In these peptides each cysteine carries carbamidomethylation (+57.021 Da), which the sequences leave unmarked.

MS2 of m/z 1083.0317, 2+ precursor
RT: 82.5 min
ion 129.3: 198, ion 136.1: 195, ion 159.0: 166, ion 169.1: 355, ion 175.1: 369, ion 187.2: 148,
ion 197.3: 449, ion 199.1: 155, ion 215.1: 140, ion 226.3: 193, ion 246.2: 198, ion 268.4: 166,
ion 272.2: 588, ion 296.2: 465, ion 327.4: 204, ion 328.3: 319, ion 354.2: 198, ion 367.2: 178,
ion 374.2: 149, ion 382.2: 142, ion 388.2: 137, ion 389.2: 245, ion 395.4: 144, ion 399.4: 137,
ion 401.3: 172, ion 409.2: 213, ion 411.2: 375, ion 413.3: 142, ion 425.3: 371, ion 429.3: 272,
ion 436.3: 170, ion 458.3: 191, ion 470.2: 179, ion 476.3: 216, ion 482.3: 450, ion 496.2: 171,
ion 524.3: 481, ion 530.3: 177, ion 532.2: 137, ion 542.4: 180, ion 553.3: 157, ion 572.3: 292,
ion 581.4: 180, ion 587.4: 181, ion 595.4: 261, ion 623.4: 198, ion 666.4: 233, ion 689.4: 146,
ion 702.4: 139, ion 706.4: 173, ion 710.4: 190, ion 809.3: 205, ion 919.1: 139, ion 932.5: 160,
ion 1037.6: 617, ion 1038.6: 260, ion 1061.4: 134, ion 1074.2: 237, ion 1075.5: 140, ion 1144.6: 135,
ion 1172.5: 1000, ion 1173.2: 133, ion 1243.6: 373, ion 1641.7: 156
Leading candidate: VDLPVVADIAPEQ[+0.9840]DDSVEPR (probable)
Modified residues: deamidation on Q13
Elemental formula: C93H149N23O36
Theoretical neutral mass: 2164.0536 Da
Precursor error: -2.2 ppm
Share of listed intensity explained: 40%
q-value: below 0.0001
Precursor neutral mass: 2164.049 Da
Peak assignments: 175.1: y1; 272.2: y2; 401.3: y3; 587.4: y5; 702.4: y6; 1075.5: y9; 1172.5: y10; 1243.6: y11; 1641.7: y15; 215.1: b2; 328.3: b3; 425.3: b4; 524.3: b5; 623.4: b6; 809.3: b8; 482.3: y4-H2O; 187.2: a2; 595.4: a6; 666.4: a7; 1074.2: precursor-H2O++

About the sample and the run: Sample conditions: organism: Salmonella enterica serovar Typhimurium; material: cells; medium: M9CA medium with glucose. The peptides result from digestion with trypsin. MS used: Orbitrap Fusion Lumos. MS2 resolution: low (0.5 m/z tolerance).